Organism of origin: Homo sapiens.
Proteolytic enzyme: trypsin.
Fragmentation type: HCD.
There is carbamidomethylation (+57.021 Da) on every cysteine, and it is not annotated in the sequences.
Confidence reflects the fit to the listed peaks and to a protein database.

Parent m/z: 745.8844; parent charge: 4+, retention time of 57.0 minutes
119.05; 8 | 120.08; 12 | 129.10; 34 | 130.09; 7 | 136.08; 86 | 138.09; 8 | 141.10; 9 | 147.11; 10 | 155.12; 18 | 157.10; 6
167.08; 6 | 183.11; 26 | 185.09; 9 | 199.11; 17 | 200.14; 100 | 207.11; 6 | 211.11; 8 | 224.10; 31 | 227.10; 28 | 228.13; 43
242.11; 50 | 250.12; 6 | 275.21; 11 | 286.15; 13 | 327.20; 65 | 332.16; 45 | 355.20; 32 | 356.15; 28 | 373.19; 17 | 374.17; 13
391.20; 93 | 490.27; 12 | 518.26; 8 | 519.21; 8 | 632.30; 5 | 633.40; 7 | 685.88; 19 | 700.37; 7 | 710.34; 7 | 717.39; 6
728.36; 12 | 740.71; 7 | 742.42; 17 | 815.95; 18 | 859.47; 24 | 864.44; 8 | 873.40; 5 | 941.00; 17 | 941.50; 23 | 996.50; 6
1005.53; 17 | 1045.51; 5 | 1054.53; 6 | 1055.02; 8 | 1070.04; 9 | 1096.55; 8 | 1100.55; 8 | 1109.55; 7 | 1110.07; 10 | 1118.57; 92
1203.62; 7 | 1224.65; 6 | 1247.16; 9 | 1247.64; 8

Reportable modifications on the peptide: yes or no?
No modifications to list.

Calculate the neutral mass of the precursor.
M = (m/z − 1.00728) × 4 = 2979.508 Da.

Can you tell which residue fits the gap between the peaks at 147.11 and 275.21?
Between the peaks lies a gap of 128.10, matching lysine (K), for which the residue mass is 128.09.

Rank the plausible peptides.
NLYPSGLPEEYSFLTTFRMTGSTLKK - secure

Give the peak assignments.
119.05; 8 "unassigned" | 120.08; 12 "F immonium" | 129.10; 34 "y1-H2O" | 130.09; 7 "y1-NH3" | 136.08; 86 "Y immonium" | 138.09; 8 "unassigned" | 141.10; 9 "unassigned" | 147.11; 10 "y1" | 155.12; 18 "unassigned" | 157.10; 6 "PS-CO internal"
167.08; 6 "PS-H2O internal" | 183.11; 26 "unassigned" | 185.09; 9 "PS internal" | 199.11; 17 "PE-CO internal" | 200.14; 100 "a2" | 207.11; 6 "unassigned" | 211.11; 8 "b2-NH3" | 224.10; 31 "PSG-H2O internal" | 227.10; 28 "PE internal" | 228.13; 43 "b2"
242.11; 50 "PSG internal" | 250.12; 6 "unassigned" | 275.21; 11 "y2" | 286.15; 13 "unassigned" | 327.20; 65 "unassigned" | 332.16; 45 "unassigned" | 355.20; 32 "PSGL internal" | 356.15; 28 "PEE internal" | 373.19; 17 "b3-H2O" | 374.17; 13 "b3-NH3"
391.20; 93 "b3" | 490.27; 12 "unassigned" | 518.26; 8 "unassigned" | 519.21; 8 "PEEY internal" | 632.30; 5 "b6" | 633.40; 7 "y6" | 685.88; 19 "y12²⁺" | 700.37; 7 "unassigned" | 710.34; 7 "unassigned" | 717.39; 6 "unassigned"
728.36; 12 "b7-NH3" | 740.71; 7 "unassigned" | 742.42; 17 "y13²⁺" | 815.95; 18 "y14²⁺" | 859.47; 24 "y15²⁺" | 864.44; 8 "unassigned" | 873.40; 5 "unassigned" | 941.00; 17 "y16²⁺" | 941.50; 23 "y16²⁺ iso1" | 996.50; 6 "unassigned"
1005.53; 17 "y17²⁺" | 1045.51; 5 "unassigned" | 1054.53; 6 "unassigned" | 1055.02; 8 "unassigned" | 1070.04; 9 "y18²⁺" | 1096.55; 8 "unassigned" | 1100.55; 8 "unassigned" | 1109.55; 7 "y19-H2O²⁺" | 1110.07; 10 "unassigned" | 1118.57; 92 "y19²⁺"
1203.62; 7 "y21²⁺" | 1224.65; 6 "unassigned" | 1247.16; 9 "unassigned" | 1247.64; 8 "unassigned"